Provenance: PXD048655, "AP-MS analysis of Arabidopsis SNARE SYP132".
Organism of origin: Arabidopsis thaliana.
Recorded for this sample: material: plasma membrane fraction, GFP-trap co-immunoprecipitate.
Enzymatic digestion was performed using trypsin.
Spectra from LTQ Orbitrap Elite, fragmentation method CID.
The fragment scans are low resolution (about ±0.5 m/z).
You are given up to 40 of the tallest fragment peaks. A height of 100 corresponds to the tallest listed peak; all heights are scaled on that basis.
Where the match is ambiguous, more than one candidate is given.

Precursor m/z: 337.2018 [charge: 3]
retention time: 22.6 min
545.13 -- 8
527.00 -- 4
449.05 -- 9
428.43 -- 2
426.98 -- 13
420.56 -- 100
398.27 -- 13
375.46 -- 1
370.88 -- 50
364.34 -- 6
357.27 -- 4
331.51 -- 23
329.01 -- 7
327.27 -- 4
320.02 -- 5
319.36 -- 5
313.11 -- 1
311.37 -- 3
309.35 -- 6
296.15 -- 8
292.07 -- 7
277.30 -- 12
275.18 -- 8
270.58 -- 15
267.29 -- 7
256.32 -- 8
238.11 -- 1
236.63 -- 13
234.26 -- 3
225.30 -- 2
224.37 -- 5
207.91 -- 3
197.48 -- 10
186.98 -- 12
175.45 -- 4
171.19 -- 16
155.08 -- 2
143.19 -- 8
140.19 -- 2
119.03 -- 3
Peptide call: GLVSAPGRPR
Probability: 98%
Modified residues: none
Formula: C43H76N16O12
Calculated monoisotopic mass: 1008.5829 Da
Precursor error: +0.7 ppm
Backbone bonds with an ion: 3 of 9
Observed mass: 1008.584 Da
Peak assignments:
- y8^2, 420.56
- y7^2, 370.88
- parent-18^3, 331.51
- b2, 171.19
- a2, 143.19
- y6^2, 327.27
- b4, 357.27